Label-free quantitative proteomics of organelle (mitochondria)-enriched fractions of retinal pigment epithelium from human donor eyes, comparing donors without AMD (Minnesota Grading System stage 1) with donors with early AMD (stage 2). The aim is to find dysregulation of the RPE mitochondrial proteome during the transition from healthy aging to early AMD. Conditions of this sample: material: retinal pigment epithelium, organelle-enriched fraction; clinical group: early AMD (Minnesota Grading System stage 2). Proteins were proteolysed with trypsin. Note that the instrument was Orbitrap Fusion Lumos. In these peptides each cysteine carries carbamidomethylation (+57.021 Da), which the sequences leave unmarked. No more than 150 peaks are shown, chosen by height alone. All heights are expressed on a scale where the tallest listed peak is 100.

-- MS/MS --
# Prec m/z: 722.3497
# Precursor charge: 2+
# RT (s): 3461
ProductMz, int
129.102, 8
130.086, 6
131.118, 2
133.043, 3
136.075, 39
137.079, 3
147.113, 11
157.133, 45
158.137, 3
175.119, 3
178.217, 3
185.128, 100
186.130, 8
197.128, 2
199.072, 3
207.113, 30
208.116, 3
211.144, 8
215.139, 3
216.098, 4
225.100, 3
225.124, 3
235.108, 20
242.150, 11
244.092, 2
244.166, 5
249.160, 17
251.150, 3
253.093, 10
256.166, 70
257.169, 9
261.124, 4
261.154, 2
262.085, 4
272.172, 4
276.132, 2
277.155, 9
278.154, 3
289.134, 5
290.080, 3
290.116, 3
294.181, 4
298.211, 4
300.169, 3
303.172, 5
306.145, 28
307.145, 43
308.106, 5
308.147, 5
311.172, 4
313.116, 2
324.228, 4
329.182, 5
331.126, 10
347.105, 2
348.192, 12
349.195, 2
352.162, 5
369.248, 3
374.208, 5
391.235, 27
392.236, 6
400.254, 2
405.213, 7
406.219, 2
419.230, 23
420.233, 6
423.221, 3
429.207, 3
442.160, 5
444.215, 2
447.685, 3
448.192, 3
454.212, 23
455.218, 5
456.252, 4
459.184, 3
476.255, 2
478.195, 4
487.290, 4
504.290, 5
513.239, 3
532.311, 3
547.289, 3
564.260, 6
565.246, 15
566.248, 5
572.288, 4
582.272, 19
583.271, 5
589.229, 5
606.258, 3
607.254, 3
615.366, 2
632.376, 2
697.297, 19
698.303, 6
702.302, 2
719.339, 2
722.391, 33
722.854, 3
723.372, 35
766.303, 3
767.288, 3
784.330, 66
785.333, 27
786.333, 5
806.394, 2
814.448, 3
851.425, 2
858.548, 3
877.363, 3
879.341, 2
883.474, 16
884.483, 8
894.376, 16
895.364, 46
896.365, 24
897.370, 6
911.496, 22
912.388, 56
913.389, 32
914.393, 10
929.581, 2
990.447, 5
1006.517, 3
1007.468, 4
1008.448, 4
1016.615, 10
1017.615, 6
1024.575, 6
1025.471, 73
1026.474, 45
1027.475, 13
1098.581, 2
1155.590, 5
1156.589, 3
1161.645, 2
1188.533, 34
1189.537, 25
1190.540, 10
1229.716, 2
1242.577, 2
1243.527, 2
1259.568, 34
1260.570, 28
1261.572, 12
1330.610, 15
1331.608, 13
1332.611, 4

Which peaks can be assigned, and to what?
y1 +K at 147.113; y2 +C at 307.145; y3 +F at 454.212; y4 +Q at 582.272; y5 +D at 697.297; y6 +S at 784.330; y7 +Q at 912.388; y8 +L at 1025.471; y8^2 at 513.239; y9 +Y at 1188.533; y10 +A at 1259.568; y11 +A at 1330.610; b2 +IA at 185.128; b3 +A at 256.166; b4 +Y at 419.230; b5 +L at 532.311; y1-H2O at 129.102; y1-NH3 at 130.086; y2-H2O at 289.134; y2-NH3 at 290.116; y4-H2O at 564.260; y4-NH3 at 565.246; y7-H2O at 894.376; y7-NH3 at 895.364; y8-H2O at 1007.468; y8-NH3 at 1008.448; a2 at 157.133; a4 at 391.235; internal AY-CO at 207.113; internal QS at 216.098; internal AY at 235.108; internal LQ at 242.150; internal DQ at 244.092; internal YL-CO at 249.160; internal QF at 276.132; internal YL at 277.155; internal AAY at 306.145; internal FC at 308.106; internal LQS-H2O at 311.172; internal QSD-H2O at 313.116; internal LQS at 329.182; internal QSD at 331.126; internal AYL at 348.192; internal YLQ at 405.213; internal QSDQ at 459.184; internal SDQF at 478.195; imm C(cam) at 133.043; imm Y at 136.075; imm Y isotope at 137.079; a2 isotope at 158.137; b2 isotope at 186.130; internal AY-CO isotope at 208.116; b3 isotope at 257.169; y2 isotope at 308.147; internal AYL isotope at 349.195; a4 isotope at 392.236; internal YLQ isotope at 406.219; b4 isotope at 420.233; y3 isotope at 455.218; y4-NH3 isotope at 566.248; y4 isotope at 583.271; y5 isotope at 698.303; y6 isotope at 785.333; y6 2nd isotope at 786.333; y7-NH3 isotope at 896.365; y7-NH3 2nd isotope at 897.370; y7 isotope at 913.389; y7 2nd isotope at 914.393; y8 isotope at 1026.474; y8 2nd isotope at 1027.475; y9 isotope at 1189.537; y9 2nd isotope at 1190.540; y10 isotope at 1260.570; y10 2nd isotope at 1261.572; y11 isotope at 1331.608; y11 2nd isotope at 1332.611

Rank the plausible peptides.
IAAYLQSDQFCK 99%

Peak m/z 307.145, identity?
m/z 307.145 is labelled y2, which refers to the last 2 residues (CK), charge 1+.